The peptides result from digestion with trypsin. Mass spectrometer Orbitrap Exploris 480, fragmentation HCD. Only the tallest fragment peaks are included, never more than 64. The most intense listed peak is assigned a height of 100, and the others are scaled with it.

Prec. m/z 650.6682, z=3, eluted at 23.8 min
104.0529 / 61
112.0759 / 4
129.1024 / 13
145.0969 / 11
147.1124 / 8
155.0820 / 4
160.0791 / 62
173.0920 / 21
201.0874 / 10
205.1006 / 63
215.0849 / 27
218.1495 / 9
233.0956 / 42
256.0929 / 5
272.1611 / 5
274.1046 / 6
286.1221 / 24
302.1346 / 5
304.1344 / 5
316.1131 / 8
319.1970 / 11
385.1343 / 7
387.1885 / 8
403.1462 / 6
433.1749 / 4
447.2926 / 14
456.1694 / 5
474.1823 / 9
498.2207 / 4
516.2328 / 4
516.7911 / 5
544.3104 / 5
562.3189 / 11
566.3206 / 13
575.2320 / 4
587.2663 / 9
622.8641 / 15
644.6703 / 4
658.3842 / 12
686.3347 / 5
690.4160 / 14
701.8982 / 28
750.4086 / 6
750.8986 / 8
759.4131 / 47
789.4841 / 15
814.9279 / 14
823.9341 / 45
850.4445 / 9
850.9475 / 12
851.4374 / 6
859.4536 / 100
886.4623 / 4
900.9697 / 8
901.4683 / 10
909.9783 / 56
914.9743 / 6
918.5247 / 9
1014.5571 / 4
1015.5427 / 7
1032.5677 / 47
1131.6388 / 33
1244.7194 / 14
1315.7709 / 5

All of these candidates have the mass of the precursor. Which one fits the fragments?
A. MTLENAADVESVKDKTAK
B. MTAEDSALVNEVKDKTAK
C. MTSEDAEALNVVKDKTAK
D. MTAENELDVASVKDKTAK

B fits best. Matched b and y ions: 10 for A, 24 for B, 12 for C and 14 for D.

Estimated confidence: near certain, 99%
Fragment ions:
imm. M: 104.0529
y1-H2O: 129.1024
internal TA-CO: 145.0969
y1: 147.1124
internal TA-H2O: 155.0820
internal TA: 173.0920
internal AE: 201.0874
a2: 205.1006
b2-H2O: 215.0849
y2: 218.1495
b2: 233.0956
internal DSA-H2O: 256.0929
internal SAL: 272.1611
internal DSA: 274.1046
b3-H2O: 286.1221
internal TAE: 302.1346
b3: 304.1344
internal AED: 316.1131
y3: 319.1970
internal DSAL: 387.1885
internal AEDS: 403.1462
b4: 433.1749
y4: 447.2926
y9++: 516.7911
y5-H2O: 544.3104
y5: 562.3189
y10++: 566.3206
y11++: 622.8641
prec-H2O+++: 644.6703
y12++: 658.3842
y6: 690.4160
y13++: 701.8982
y14-H2O++: 750.4086
y14-NH3++: 750.8986
y14++: 759.4131
y7: 789.4841
y15-H2O++: 814.9279
y15++: 823.9341
y16-H2O++: 850.4445
y16-NH3++: 850.9475
y16++: 859.4536
y17-H2O++: 900.9697
y17-NH3++: 901.4683
y17++: 909.9783
y8: 918.5247
y9-H2O: 1014.5571
y9-NH3: 1015.5427
y9: 1032.5677
y10: 1131.6388
y11: 1244.7194
y12: 1315.7709